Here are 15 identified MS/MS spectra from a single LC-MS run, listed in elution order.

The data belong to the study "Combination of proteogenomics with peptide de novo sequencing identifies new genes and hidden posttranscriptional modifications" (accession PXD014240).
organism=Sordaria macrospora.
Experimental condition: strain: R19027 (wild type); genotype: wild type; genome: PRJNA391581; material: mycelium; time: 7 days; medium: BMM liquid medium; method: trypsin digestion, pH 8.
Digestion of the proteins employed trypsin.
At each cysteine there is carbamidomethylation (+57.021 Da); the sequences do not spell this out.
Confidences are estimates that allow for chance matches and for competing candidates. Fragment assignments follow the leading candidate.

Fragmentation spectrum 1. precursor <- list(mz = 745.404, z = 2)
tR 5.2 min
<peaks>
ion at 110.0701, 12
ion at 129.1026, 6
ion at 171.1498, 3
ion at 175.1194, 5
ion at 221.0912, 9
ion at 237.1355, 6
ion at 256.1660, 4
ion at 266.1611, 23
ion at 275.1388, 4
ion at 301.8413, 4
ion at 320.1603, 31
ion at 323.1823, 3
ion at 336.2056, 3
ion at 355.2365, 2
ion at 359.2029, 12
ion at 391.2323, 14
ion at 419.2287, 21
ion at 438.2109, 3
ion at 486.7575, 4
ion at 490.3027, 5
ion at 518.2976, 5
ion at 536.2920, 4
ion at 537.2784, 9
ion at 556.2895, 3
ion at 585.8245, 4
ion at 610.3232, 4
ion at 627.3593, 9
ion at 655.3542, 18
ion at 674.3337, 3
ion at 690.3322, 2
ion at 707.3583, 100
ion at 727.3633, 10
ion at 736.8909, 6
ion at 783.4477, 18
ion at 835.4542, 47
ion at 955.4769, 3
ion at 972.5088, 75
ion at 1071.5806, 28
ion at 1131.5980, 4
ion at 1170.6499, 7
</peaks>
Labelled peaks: 175.12 [y1], 359.20 [y3], 707.36 [y6], 835.45 [y7], 972.51 [y8], 486.76 [y8^2], 1071.58 [y9], 536.29 [y9^2], 1170.65 [y10], 585.82 [y10^2], 221.09 [b2], 320.16 [b3], 419.23 [b4], 518.30 [b5], 655.35 [b6], 783.45 [b7], 1131.60 [b10], 690.33 [y6-17], 955.48 [y8-17], 391.23 [a4], 490.30 [a5], 627.36 [a6], 736.89 [prec-17^2], 237.14 [internal-VH], 256.17 [internal-GVV], 266.16 [internal-HK], 110.07 [imm H]
Proposed peptides:
  YGVVVHKPNHPSR (prob. 0.99)
Mods: none
Elemental formula: C67H104N22O17
Calculated mass: 1488.7950 Da

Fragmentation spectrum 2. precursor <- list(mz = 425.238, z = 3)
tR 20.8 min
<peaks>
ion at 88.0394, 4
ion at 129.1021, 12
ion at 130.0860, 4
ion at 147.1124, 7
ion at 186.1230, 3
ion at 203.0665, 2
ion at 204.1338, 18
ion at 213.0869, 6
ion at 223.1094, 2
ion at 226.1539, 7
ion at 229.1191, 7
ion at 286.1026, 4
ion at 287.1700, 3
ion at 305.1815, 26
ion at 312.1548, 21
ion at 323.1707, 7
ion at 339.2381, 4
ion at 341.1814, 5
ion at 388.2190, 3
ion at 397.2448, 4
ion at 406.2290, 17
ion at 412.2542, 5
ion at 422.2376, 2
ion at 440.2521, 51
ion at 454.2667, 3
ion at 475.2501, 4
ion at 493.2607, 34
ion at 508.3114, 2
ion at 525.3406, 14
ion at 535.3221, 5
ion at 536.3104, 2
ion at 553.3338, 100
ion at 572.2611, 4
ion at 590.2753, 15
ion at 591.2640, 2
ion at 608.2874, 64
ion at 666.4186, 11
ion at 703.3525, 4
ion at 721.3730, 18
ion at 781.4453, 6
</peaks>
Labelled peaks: 147.11 [y1], 204.13 [y2], 305.18 [y3], 406.23 [y4], 493.26 [y5], 608.29 [y6], 721.37 [y7], 226.15 [b2], 341.18 [b3], 440.25 [b4], 553.33 [b5], 666.42 [b6], 781.45 [b7], 129.10 [y1-18], 130.09 [y1-17], 186.12 [y2-18], 287.17 [y3-18], 388.22 [y4-18], 475.25 [y5-18], 590.28 [y6-18], 591.26 [y6-17], 323.17 [b3-18], 422.24 [b4-18], 535.32 [b5-18], 536.31 [b5-17], 412.25 [a4], 525.34 [a5], 203.07 [internal-DS], 213.09 [internal-PD], 229.12 [internal-LD], 312.15 [internal-PDV], 88.04 [imm D]
Proposed peptides:
  KPDVLLDSTTGK (prob. 0.99)
Mods: none
Elemental formula: C55H96N14O20
Calculated mass: 1272.6925 Da

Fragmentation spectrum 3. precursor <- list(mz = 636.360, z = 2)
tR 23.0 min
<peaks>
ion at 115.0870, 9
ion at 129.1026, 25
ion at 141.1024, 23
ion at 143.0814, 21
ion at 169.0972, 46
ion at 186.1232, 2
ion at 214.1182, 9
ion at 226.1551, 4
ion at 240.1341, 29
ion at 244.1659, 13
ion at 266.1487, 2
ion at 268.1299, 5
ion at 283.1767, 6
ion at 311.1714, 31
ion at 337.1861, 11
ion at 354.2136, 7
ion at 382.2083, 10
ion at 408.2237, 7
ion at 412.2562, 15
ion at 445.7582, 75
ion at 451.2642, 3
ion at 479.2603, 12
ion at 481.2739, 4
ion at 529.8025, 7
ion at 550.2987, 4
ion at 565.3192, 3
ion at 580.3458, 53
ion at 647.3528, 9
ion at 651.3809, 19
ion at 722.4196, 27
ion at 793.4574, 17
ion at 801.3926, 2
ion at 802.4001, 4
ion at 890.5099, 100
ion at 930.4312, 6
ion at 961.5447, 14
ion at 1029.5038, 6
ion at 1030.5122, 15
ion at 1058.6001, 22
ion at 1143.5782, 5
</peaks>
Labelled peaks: 244.17 [y2], 412.26 [y4], 580.35 [y6], 651.38 [y7], 722.42 [y8], 793.46 [y9], 890.51 [y10], 445.76 [y10^2], 961.54 [y11], 481.27 [y11^2], 1058.60 [y12], 529.80 [y12^2], 565.32 [y13^2], 143.08 [b2], 214.12 [b3], 311.17 [b4], 382.21 [b5], 479.26 [b6], 550.30 [b7], 129.10 [y1-18], 226.16 [y2-18], 115.09 [a2], 186.12 [a3], 283.18 [a4], 354.21 [a5], 451.26 [a6], 141.10 [internal-AP-28], 169.10 [internal-AP], 240.13 [internal-AAP], 266.15 [internal-PAP], 337.19 [internal-APAP], 408.22 [internal-PAPAA]
Proposed peptides:
  AAAPAPAAAPAPAPK (prob. 0.99)
Mods: none
Elemental formula: C58H94N16O16
Calculated mass: 1270.7034 Da

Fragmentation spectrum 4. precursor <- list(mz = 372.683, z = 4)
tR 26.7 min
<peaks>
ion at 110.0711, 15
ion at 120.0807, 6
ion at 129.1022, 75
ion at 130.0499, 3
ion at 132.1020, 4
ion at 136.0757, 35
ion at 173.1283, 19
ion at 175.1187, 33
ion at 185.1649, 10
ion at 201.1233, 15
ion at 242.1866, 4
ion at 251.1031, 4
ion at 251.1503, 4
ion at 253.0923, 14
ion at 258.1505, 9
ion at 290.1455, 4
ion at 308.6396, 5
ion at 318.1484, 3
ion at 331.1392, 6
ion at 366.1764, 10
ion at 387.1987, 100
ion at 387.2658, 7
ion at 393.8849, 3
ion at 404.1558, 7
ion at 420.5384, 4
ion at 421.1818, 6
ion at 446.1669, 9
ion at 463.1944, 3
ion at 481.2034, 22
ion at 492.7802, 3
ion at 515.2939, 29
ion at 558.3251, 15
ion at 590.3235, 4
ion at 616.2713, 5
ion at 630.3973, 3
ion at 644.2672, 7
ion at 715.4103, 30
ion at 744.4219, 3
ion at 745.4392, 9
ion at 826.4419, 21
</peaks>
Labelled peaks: 175.12 [y1], 290.15 [y2], 387.20 [y3], 515.29 [y4], 258.15 [y4^2], 715.41 [y6], 420.54 [y10^3], 366.18 [b3], 481.20 [b4], 644.27 [b5], 826.44 [y7-18], 463.19 [b4-18], 201.12 [a2], 616.27 [a5], 242.19 [internal-LK], 251.15 [internal-LH], 253.09 [internal-HD], 110.07 [imm H], 136.08 [imm Y]
Proposed peptides:
  DLHDYESLKPDR (prob. 0.99)
Mods: none
Elemental formula: C64H98N18O23
Calculated mass: 1486.7052 Da

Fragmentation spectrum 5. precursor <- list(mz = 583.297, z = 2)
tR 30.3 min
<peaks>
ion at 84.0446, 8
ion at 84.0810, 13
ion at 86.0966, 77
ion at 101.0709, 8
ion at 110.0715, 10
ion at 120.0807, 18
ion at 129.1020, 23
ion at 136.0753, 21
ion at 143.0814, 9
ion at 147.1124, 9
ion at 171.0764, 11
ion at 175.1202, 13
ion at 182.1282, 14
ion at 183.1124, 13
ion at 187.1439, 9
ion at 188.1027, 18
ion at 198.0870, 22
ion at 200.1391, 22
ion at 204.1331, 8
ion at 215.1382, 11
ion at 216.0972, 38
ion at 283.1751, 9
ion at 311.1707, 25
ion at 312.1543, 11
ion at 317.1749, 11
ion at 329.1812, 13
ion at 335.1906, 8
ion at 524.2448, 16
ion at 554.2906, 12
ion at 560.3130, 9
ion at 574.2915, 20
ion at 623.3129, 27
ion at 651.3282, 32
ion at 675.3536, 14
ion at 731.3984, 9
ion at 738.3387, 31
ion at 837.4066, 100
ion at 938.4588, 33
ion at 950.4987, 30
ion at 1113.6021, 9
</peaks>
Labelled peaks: 175.12 [y1], 524.24 [y4], 623.31 [y5], 738.34 [y6], 837.41 [y7], 938.46 [y8], 329.18 [b3], 311.17 [b3-18], 312.15 [b3-17], 101.07 [a1], 200.14 [a2], 574.29 [prec-18^2], 84.04 [imm E-18], 136.08 [imm Y]
Proposed peptides:
  QVTVDVGYER (prob. 0.99)
Mods: none
Elemental formula: C50H80N14O18
Calculated mass: 1164.5775 Da

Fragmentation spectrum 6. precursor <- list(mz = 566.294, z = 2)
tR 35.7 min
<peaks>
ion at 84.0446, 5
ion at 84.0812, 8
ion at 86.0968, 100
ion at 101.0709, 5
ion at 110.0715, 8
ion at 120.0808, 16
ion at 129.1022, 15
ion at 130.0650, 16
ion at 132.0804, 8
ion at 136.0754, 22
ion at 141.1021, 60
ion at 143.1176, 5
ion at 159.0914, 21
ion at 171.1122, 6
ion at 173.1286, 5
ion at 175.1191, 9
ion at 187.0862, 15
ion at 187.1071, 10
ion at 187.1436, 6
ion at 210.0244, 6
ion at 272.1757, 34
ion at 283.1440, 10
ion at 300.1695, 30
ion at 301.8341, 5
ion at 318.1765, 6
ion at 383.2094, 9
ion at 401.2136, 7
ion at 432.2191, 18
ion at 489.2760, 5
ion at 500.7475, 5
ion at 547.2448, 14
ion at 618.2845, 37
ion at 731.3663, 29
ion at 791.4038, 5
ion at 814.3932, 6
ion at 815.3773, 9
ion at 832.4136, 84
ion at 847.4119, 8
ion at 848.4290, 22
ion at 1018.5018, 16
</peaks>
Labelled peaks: 318.18 [y3], 432.22 [y4], 547.24 [y5], 618.28 [y6], 731.37 [y7], 832.41 [y8], 1018.50 [y9], 300.17 [b2], 401.21 [b3], 129.10 [y1-18], 500.75 [y9-18^2], 383.21 [b3-18], 272.18 [a2], 84.08 [imm K-17], 86.10 [imm L/I], 159.09 [imm W]
Proposed peptides:
  IWTLADNGNK (prob. 0.99)
Mods: none
Elemental formula: C50H78N14O16
Calculated mass: 1130.5720 Da

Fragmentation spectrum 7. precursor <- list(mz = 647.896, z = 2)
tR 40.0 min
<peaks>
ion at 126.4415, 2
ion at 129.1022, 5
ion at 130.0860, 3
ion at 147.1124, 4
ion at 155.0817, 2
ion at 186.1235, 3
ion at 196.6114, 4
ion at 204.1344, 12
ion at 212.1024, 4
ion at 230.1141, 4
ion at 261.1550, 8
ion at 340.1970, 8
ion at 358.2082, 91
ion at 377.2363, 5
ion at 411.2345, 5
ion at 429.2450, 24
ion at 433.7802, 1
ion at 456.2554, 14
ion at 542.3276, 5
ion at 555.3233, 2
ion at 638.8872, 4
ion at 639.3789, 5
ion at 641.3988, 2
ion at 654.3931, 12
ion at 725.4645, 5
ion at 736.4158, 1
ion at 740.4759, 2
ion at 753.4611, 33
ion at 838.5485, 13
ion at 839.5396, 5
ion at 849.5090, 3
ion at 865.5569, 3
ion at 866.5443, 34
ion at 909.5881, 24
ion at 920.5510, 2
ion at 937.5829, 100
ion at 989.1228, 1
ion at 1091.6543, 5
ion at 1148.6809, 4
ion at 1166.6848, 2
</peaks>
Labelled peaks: 147.11 [y1], 204.13 [y2], 261.16 [y3], 358.21 [y4], 429.25 [y5], 542.33 [y6], 641.40 [y7], 839.54 [y9], 456.26 [b4], 555.32 [b5], 654.39 [b6], 753.46 [b7], 377.24 [b7^2], 866.54 [b8], 433.78 [b8^2], 937.58 [b9], 1091.65 [b11], 1148.68 [b12], 129.10 [y1-18], 130.09 [y1-17], 186.12 [y2-18], 340.20 [y4-18], 849.51 [b8-17], 920.55 [b9-17], 725.46 [a7], 838.55 [a8], 909.59 [a9], 638.89 [prec-18^2], 639.38 [prec-17^2], 155.08 [internal-PG], 212.10 [internal-PGG]
Proposed peptides:
  RLADVVVIAPGGK (prob. 0.99)
Mods: none
Elemental formula: C58H103N17O16
Calculated mass: 1293.7769 Da

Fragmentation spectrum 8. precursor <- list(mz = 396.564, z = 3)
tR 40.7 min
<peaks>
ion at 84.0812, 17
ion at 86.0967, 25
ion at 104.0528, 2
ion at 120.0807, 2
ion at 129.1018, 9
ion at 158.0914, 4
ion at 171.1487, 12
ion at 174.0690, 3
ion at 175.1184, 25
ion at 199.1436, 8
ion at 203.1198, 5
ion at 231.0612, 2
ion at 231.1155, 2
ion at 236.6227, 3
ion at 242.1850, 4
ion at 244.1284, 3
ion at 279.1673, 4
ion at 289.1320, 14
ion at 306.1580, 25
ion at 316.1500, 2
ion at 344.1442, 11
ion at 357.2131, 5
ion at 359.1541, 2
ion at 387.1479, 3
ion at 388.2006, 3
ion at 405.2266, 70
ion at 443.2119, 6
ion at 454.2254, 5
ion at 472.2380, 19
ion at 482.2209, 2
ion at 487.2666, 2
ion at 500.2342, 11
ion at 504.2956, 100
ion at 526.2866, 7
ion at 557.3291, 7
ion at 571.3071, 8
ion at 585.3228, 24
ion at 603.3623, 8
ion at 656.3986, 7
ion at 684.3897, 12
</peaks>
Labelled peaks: 175.12 [y1], 306.16 [y2], 405.23 [y3], 203.12 [y3^2], 504.30 [y4], 603.36 [y5], 242.19 [b2], 357.21 [b3], 472.24 [b4], 236.62 [b4^2], 585.32 [b5], 684.39 [b6], 158.09 [y1-17], 289.13 [y2-17], 388.20 [y3-17], 487.27 [y4-17], 454.23 [b4-18], 557.33 [a5], 656.40 [a6], 171.15 [internal-VV-28], 199.14 [internal-VV], 231.06 [internal-DD], 231.12 [internal-VM], 244.13 [internal-KD], 344.14 [internal-DDL], 359.15 [internal-KDD], 443.21 [internal-DDLV], 84.08 [imm K-17], 86.10 [imm L/I], 104.05 [imm M]
Proposed peptides:
  LKDDLVVVMR (prob. 0.99)
Mods: none
Elemental formula: C52H94N14O15S
Calculated mass: 1186.6744 Da

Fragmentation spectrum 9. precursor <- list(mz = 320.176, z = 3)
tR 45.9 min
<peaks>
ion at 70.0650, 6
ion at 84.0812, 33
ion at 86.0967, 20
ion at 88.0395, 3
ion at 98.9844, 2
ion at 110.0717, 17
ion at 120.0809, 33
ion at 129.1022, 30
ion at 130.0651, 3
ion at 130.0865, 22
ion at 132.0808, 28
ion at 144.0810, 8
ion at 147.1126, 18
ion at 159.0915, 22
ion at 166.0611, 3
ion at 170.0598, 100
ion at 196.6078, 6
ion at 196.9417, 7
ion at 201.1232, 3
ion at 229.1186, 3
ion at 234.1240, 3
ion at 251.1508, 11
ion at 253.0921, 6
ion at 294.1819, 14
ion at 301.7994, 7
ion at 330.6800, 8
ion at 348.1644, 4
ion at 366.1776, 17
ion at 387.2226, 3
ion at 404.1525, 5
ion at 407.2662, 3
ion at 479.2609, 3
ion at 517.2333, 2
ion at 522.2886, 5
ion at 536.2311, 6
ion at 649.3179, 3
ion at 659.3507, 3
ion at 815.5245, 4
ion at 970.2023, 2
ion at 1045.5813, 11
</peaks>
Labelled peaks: 147.11 [y1], 294.18 [y2], 407.27 [y3], 522.29 [y4], 659.35 [y5], 129.10 [y1-18], 130.09 [y1-17], 366.18 [internal-LHD], 479.26 [internal-LHDL], 84.08 [imm K-17], 86.10 [imm L/I], 88.04 [imm D], 110.07 [imm H], 120.08 [imm F], 159.09 [imm W]
Proposed peptides:
  WLHDLFK (prob. 0.99)
Mods: none
Elemental formula: C48H67N11O10
Calculated mass: 957.5072 Da

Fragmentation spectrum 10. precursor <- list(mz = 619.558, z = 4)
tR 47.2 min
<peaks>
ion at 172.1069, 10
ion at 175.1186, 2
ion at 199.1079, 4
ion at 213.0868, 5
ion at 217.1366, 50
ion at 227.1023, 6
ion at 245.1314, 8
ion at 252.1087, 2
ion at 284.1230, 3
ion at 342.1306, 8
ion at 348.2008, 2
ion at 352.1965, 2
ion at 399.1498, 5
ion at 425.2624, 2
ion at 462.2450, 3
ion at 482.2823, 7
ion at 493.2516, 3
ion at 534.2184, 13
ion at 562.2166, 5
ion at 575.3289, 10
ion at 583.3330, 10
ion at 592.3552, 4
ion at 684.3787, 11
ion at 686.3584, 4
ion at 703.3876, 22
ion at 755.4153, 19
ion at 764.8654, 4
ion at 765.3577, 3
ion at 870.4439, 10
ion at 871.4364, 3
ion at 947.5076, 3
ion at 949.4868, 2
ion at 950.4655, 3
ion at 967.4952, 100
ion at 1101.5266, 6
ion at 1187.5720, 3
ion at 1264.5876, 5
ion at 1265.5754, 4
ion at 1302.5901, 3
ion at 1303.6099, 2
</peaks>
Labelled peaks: 175.12 [y1], 425.26 [y3], 482.28 [y4], 583.33 [y5], 684.38 [y6], 755.42 [y7], 870.44 [y8], 967.50 [y9], 1187.57 [y11], 245.13 [b2], 947.51 [b8], 949.49 [y9-18], 950.47 [y9-17], 217.14 [a2], 199.11 [internal-PE-28], 213.09 [internal-PD], 227.10 [internal-PE], 252.11 [internal-HN], 284.12 [internal-PDA], 342.13 [internal-PED], 348.20 [internal-PLH], 399.15 [internal-PEDG], 462.25 [internal-PLHN], 493.25 [internal-HNLQ], 562.22 [internal-PEDGY], 575.33 [internal-PLHNL], 703.39 [internal-PLHNLQ]
Proposed peptides:
  MIPLHNLQPEDGYPDATTGHLR (prob. 0.99)
Mods: none
Elemental formula: C108H167N31O34S
Calculated mass: 2474.2012 Da

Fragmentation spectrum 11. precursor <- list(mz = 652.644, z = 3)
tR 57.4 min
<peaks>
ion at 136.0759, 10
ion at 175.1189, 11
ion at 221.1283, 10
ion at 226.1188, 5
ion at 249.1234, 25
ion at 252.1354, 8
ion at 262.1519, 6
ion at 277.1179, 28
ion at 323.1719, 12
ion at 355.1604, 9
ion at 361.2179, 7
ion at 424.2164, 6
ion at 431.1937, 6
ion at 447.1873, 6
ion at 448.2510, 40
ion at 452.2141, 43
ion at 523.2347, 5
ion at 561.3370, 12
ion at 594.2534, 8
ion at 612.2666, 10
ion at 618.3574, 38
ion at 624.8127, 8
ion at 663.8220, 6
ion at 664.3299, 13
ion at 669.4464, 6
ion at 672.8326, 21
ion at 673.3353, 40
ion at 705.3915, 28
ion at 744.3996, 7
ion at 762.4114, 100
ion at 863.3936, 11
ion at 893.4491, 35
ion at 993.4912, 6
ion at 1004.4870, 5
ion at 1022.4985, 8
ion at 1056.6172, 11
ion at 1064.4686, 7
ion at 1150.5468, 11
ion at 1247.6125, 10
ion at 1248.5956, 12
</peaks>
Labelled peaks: 175.12 [y1], 262.15 [y2], 361.22 [y3], 448.25 [y4], 561.34 [y5], 618.36 [y6], 705.39 [y7], 762.41 [y8], 893.45 [y9], 1022.50 [y10], 1150.55 [y12], 1247.61 [y13], 672.83 [y14^2], 277.12 [b2], 612.27 [b5], 863.39 [b8], 744.40 [y8-18], 1004.49 [y10-18], 663.82 [y14-18^2], 594.25 [b5-18], 249.12 [a2], 226.12 [internal-PGA], 252.14 [internal-PPG], 323.17 [internal-APPG], 355.16 [internal-PGAE], 452.21 [internal-PPGAE], 136.08 [imm Y]
Proposed peptides:
  FEYTAPPGAEMGSGISVSR (prob. 0.99)
Mods: none
Elemental formula: C85H130N22O29S
Calculated mass: 1954.9095 Da

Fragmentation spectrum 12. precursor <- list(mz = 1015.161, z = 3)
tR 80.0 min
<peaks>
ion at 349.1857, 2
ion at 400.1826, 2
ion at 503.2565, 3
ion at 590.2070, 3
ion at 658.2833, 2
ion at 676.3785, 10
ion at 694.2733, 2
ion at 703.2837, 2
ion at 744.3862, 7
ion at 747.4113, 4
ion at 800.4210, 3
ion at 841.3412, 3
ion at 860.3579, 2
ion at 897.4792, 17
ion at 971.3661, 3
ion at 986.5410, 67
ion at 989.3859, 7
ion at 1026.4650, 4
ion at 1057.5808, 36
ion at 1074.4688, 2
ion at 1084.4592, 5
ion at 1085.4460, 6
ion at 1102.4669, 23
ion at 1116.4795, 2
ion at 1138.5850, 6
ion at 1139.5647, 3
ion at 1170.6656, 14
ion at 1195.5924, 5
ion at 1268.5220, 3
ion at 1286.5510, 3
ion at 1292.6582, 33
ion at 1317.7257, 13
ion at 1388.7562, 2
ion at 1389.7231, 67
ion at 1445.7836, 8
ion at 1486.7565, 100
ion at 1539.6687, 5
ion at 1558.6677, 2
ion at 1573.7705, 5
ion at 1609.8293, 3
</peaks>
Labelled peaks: 503.26 [y4], 800.42 [y7], 897.48 [y8], 1138.59 [y11], 1195.59 [y12], 1292.66 [y13], 1389.72 [y14], 1486.76 [y15], 400.18 [b4], 989.39 [b9], 1102.47 [b10], 1286.55 [b12], 971.37 [b9-18], 1084.46 [b10-18], 1085.45 [b10-17], 1074.47 [a10], 349.19 [internal-PPPG], 590.21 [internal-PFDDD], 658.28 [internal-PSNPFD]
Proposed peptides:
  TPSNPFDDDIPSIASPPPGPGSPPTVNVDR (prob. 0.90)
Mods: none
Elemental formula: C133H203N35O47
Calculated mass: 3042.4571 Da
Probable second peptide in the scan: FGSEYGAFLAPAAAPYLQR, charge 2, m/z 1015.01; its peaks: 676.38 [y5], 747.41 [y6], 986.54 [y9], 1057.58 [y10], 1170.67 [y11], 1317.73 [y12], 1445.78 [y14]

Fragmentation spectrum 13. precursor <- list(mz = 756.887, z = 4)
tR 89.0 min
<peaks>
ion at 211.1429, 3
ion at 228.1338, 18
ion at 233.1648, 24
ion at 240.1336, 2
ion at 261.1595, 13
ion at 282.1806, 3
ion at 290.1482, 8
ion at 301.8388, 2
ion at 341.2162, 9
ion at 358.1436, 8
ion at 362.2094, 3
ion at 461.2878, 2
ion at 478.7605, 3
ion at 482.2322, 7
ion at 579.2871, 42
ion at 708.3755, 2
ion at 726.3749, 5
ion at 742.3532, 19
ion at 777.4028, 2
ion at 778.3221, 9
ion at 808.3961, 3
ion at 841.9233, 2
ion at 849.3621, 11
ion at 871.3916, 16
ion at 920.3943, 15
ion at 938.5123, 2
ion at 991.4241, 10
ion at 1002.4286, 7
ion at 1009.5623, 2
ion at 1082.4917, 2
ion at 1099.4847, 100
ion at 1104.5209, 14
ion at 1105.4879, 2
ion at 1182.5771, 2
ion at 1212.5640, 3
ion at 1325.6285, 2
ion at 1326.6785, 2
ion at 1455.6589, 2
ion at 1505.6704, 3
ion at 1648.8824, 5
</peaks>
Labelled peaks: 482.23 [y4], 579.29 [y5], 290.15 [y5^2], 742.35 [y6], 871.39 [y7], 1002.43 [y8], 1099.48 [y9], 1212.56 [y10], 261.16 [b2], 362.21 [b3], 777.40 [b13-17^2], 841.92 [b14-17^2], 233.16 [a2], 211.14 [internal-PL], 358.14 [internal-PME], 461.29 [internal-PLLH]
Proposed peptides:
  IFTPLLHYLDDNKEIIPMEYPYGSR (prob. 0.90)
Mods: none
Elemental formula: C141H210N32O40S
Calculated mass: 3023.5103 Da

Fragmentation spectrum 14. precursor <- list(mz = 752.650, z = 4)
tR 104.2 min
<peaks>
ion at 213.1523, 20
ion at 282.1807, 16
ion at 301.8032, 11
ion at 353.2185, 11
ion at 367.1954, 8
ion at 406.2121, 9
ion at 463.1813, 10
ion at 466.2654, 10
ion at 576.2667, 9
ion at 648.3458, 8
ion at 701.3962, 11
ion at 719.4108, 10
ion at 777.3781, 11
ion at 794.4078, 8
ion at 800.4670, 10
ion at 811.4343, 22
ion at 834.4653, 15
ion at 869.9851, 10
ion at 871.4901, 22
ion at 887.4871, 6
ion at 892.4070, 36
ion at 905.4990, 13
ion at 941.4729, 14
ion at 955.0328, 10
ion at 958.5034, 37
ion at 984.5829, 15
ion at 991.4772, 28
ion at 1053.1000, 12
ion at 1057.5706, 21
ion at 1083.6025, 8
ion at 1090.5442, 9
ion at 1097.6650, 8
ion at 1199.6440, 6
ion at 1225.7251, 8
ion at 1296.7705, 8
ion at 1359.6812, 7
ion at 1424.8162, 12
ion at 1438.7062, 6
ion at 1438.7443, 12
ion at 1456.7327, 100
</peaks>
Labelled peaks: 406.21 [y3], 648.35 [y5], 777.38 [y6], 892.41 [y7], 991.48 [y8], 1090.54 [y9], 1359.68 [y12], 1456.73 [y13], 811.43 [b8], 958.50 [b9], 1057.57 [b10], 1199.64 [b12], 1438.74 [y28-18^2], 367.20 [b4-17], 794.41 [b8-17], 941.47 [b9-17], 282.18 [internal-PAL], 353.22 [internal-APAL], 466.27 [internal-PPTAV]
Proposed peptides:
  LVGNNALEFVAAPALAPPTAVVDEELMQK (prob. 0.90)
Mods: none
Elemental formula: C135H219N33O42S
Calculated mass: 3006.5736 Da

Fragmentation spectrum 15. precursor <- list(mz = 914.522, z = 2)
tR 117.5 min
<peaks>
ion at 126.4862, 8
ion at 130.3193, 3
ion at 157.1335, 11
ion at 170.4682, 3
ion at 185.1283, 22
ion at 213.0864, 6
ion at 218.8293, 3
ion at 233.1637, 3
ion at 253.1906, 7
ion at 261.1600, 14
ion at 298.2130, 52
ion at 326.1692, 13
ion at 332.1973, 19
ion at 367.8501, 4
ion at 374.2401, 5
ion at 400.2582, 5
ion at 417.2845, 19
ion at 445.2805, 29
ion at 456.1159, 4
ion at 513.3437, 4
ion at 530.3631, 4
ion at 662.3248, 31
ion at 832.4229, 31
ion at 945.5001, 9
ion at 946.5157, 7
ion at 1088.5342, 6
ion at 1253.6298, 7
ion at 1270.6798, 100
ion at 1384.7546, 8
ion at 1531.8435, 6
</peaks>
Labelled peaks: 662.32 [y5], 832.42 [y7], 1270.68 [y11], 185.13 [b2], 298.21 [b3], 445.28 [b4], 157.13 [a2], 417.28 [a4], 213.09 [internal-PD], 233.16 [internal-LF-28], 261.16 [internal-LF], 326.17 [internal-LPD]
Proposed peptides:
  ALLFLPDIIGIWQNSK (prob. 0.90)
Mods: none
Elemental formula: C88H138N20O22
Calculated mass: 1827.0295 Da